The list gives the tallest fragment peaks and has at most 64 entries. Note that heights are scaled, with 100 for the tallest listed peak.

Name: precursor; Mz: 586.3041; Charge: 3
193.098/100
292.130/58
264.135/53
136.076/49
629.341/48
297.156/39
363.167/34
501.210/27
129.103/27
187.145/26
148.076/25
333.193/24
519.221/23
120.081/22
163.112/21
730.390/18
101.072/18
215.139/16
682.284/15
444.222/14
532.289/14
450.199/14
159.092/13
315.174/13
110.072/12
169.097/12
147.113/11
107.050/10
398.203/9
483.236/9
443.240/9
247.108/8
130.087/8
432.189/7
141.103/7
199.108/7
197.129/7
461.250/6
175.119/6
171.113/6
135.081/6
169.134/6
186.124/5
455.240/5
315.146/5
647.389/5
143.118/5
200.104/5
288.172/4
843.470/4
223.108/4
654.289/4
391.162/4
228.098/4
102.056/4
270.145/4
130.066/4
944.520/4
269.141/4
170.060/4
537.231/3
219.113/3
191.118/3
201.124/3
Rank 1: (+57.02)-YAASSYLTLTPAQWK
Probability correct: 0.75
Interpreted peaks: [(101.07, "Imm-Q"), (129.10, "y1-18"), (130.09, "y1-17"), (136.08, "Imm-Y"), (141.10, "internal-PA-28"), (147.11, "y1"), (159.09, "Imm-W"), (169.10, "internal-PA"), (171.11, "internal-TP-28"), (187.15, "internal-LT-28"), (193.10, "a1"), (197.13, "internal-LT-18"), (199.11, "internal-TP"), (200.10, "internal-AQ"), (215.14, "internal-LT"), (264.14, "a2"), (270.15, "internal-TPA"), (292.13, "b2"), (297.16, "internal-PAQ"), (315.15, "internal-QW"), (315.17, "y5^2+"), (333.19, "y2"), (363.17, "b3"), (398.20, "internal-TPAQ"), (432.19, "b4-18"), (443.24, "y3-18"), (444.22, "y3-17"), (450.20, "b4"), (461.25, "y3"), (483.24, "internal-PAQW"), (519.22, "b5-18"), (532.29, "y4"), (537.23, "b5"), (629.34, "y5"), (682.28, "b6-18"), (730.39, "y6"), (843.47, "y7"), (944.52, "y8")]

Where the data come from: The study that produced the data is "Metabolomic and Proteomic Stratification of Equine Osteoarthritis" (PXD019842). In terms of species, the sample is from Equus caballus. Conditions of this sample: material: synovial fluid; extract: native (no depletion). Proteins were digested with trypsin. MS used: Q Exactive.